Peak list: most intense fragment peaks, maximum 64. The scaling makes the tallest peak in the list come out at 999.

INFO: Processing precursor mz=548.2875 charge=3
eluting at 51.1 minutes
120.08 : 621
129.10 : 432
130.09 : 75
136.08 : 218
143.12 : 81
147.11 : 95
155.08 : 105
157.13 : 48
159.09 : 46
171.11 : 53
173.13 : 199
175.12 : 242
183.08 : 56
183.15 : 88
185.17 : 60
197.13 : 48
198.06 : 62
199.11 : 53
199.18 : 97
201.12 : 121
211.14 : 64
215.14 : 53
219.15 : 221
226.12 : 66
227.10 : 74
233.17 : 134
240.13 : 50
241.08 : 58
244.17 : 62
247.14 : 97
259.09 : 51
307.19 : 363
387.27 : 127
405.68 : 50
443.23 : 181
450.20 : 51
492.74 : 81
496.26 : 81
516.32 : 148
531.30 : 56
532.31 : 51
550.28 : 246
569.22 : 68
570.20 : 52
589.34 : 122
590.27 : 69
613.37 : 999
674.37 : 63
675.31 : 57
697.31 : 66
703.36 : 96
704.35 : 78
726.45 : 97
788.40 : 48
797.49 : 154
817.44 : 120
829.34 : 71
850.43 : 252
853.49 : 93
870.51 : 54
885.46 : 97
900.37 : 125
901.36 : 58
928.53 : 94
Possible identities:
1) QAEEEKMALPELVR	secure, 99%
Mods: none; Calculated mass: 1641.8396 Da; Precursor mass error: +0.6 ppm; Backbone bonds with an ion: 7 of 13; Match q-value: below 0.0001; Protein: Ubiquitin carboxyl-terminal hydrolase 5 (USP5, P45974); Location: 511-524; Organism: Homo sapiens; Residues whose order the peaks leave open: Q1-K6, L12-V13
Marked peaks:
* 175.12 = y1
* 387.27 = y3
* 516.32 = y4
* 613.37 = y5
* 307.19 = y5++
* 726.45 = y6
* 797.49 = y7
* 928.53 = y8
* 183.08 = b2-NH3
* 569.22 = b5-H2O
* 570.20 = b5-NH3
* 697.31 = b6-H2O
* 829.34 = b7-NH3
* 900.37 = b8-NH3
* 450.20 = b8-H2O++

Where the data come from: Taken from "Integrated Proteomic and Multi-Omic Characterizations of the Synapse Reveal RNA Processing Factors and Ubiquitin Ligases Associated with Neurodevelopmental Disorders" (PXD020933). Species in the dataset: Homo sapiens and Mus musculus. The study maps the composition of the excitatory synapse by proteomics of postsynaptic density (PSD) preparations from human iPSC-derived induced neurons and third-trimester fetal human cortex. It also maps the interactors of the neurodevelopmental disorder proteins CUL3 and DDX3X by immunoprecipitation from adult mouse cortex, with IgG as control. Experimental condition: strain: hiPSC-derived induced neurons; material: induced neurons; time: 3 weeks; extract: postsynaptic density fraction. The proteins had been digested by trypsin. The measurements used Q Exactive as the mass spectrometer and HCD for fragmentation.